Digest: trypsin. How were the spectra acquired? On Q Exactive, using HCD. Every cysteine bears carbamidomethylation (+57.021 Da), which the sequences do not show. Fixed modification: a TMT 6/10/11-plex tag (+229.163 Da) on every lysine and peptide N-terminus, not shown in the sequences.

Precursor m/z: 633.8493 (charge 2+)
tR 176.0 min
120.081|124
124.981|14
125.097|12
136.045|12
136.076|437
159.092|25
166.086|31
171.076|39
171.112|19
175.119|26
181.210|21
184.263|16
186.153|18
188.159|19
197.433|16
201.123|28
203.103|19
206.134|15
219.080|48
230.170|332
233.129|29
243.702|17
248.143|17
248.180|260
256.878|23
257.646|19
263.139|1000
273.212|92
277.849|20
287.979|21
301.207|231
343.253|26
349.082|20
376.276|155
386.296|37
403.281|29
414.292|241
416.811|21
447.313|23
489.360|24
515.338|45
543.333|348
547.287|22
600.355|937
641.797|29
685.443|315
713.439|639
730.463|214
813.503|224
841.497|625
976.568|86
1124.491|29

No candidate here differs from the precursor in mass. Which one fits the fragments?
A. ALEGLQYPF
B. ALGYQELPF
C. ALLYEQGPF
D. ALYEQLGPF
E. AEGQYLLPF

A, sequence ALEGLQYPF. How many b and y ions does each candidate match? 8 for A, 4 for B, 4 for C, 4 for D and 3 for E.

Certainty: very strong, 99%
Labelled peaks:
* 166.086 = y1
* 263.139 = y2
* 301.207 = b1
* 414.292 = b2
* 543.333 = b3
* 600.355 = b4
* 713.439 = b5
* 841.497 = b6
* 273.212 = a1
* 386.296 = a2
* 515.338 = a3
* 685.443 = a5
* 813.503 = a6
* 171.112 = int(GL)
* 120.081 = Imm-F
* 136.076 = Imm-Y
* 230.170 = cleaved tag